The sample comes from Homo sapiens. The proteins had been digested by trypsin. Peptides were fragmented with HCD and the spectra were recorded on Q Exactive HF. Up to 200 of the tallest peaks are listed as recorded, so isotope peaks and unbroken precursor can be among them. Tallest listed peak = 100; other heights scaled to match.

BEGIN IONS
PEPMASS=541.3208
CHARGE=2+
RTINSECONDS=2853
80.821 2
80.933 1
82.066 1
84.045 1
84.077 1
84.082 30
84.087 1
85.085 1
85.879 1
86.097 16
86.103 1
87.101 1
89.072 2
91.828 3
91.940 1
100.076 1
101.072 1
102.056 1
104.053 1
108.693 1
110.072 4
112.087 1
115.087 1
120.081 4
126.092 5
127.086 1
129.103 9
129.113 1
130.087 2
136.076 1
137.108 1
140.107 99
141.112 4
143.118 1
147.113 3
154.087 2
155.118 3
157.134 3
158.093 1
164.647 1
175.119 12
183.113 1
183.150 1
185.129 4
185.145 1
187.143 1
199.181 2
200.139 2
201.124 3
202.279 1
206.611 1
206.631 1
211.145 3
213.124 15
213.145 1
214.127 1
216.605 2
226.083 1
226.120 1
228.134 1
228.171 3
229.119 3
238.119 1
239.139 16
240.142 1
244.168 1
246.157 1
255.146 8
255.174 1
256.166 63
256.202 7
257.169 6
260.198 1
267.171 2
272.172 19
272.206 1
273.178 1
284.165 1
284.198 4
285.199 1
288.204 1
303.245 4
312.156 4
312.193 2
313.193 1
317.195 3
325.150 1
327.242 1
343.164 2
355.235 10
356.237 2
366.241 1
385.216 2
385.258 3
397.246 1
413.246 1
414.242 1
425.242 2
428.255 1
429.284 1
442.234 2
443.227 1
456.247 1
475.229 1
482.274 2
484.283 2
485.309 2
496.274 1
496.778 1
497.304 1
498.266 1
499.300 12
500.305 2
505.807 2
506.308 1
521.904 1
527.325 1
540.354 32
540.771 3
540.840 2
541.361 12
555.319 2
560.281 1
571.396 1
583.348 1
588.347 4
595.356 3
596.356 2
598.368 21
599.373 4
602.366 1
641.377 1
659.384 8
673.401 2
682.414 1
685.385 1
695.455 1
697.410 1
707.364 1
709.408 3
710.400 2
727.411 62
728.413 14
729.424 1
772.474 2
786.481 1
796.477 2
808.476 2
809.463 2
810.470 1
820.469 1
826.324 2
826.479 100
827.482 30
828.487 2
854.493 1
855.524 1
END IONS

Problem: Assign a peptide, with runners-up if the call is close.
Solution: AK(prop)VEVNIPR (prob. 90%)

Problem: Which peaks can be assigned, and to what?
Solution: 84.045 = Imm-E-H2O, 86.097 = Imm-L/I, 87.101 = Imm-L/I isotope, 102.056 = Imm-E, 112.087 = Imm-R-NH3, 129.113 = Imm-R, 158.093 = y1-NH3, 175.119 = y1, 183.150 = int IP-CO, 200.139 = int NI-CO, 201.124 = int VE-CO, 211.145 = int IP, 228.134 = int NI, 228.171 = a2, 229.119 = int VE, 239.139 = b2-NH3, 240.142 = b2-NH3 isotope, 255.146 = y2-NH3, 256.166 = b2, 256.202 = int K(prop)V-CO, 257.169 = b2 isotope, 272.172 = y2, 273.178 = y2 isotope, 284.198 = int K(prop)V, 285.199 = int K(prop)V isotope, 325.150 = int EVN-H2O, 327.242 = a3, 343.164 = int EVN, 355.235 = b3, 356.237 = b3 isotope, 385.258 = y3, 442.234 = int VEVN, 456.247 = int EVNI, 482.274 = y4-NH3, 499.300 = y4, 500.305 = y4 isotope, 505.807 = y8(2+), 506.308 = y8(2+) isotope, 583.348 = b5, 598.368 = y5, 599.373 = y5 isotope, 709.408 = y6-H2O, 727.411 = y6, 728.413 = y6 isotope, 808.476 = y7-H2O, 826.479 = y7, 827.482 = y7 isotope, 828.487 = y7 2nd isotope

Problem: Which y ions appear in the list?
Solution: y1, y2, y3, y4, y5, y6, y7 and y8.